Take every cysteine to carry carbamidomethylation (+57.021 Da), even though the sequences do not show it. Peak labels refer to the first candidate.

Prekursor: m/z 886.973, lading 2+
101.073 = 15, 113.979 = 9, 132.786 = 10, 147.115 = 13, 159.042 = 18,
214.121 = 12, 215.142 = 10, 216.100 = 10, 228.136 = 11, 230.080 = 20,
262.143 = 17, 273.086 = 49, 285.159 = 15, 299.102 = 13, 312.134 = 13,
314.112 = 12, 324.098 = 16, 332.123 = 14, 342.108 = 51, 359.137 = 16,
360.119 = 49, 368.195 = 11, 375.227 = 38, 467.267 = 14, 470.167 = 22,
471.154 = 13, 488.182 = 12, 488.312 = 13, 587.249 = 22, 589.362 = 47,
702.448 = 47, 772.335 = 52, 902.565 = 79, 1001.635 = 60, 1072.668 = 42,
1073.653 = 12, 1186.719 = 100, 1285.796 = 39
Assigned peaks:
147.12,y1
262.14,y2
375.23,y3
488.31,y4
589.36,y5
702.45,y6
902.57,y8
1001.64,y9
1072.67,y10
1186.72,y11
1285.80,y12
159.04,b1
273.09,b2
360.12,b3
488.18,b4
587.25,b5
772.34,b7
342.11,b3-18
470.17,b4-18
471.15,b4-17
332.12,a3
214.12,int VN
215.14,int LT
216.10,int SQ
228.14,int QV
285.16,int VNA
101.07,immonium Q
Leading candidate: (+43.01)-DNSQVNAVTVLTLLDK (90%)
Modifications: carbamylation on the N-terminus
Calculated mass: 1771.9316 Da
Backbone bonds with an ion: 14 of 15
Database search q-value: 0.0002
Protein match: Caveolae-associated protein 2 (CAVIN2, O95810)
Position in protein: 49-64
Taxon: Homo sapiens

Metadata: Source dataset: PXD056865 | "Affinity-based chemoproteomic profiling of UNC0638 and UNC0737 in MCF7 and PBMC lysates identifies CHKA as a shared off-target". Biological source: Homo sapiens. Sample details: strain: peripheral blood mononuclear cells; material: whole cell lysate; extract: affinity pull-down on immobilised UNC0965 (biotinylated UNC0638). Proteins were cut into peptides with trypsin. Acquired on Q Exactive. Processing: isotope clusters collapsed and converted to charge 1; other peaks left as measured.